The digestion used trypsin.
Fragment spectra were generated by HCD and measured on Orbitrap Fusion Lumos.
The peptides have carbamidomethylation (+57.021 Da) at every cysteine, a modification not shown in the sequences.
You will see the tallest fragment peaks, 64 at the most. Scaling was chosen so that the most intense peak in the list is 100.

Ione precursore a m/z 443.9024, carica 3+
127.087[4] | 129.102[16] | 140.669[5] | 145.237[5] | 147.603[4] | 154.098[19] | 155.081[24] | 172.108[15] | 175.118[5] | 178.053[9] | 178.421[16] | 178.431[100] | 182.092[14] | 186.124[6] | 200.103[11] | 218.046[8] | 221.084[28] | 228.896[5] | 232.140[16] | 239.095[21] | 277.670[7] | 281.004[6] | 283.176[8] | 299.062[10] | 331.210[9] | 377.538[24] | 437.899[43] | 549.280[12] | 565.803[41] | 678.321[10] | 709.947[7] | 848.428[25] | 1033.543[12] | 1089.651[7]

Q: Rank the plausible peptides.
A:
1. QAPGKGLEW(+31.99)VGR | very likely, 90%

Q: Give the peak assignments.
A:
  175.118 y1
  232.140 y2
  331.210 y3
  549.280 y4
  678.321 y5
  848.428 y7
  1033.543 y9
  565.803 y10 2+
  377.538 y10 3+
  200.103 b2
  182.092 b2-H2O
  172.108 a2
  437.899 prec-H2O 3+
  283.176 int PGK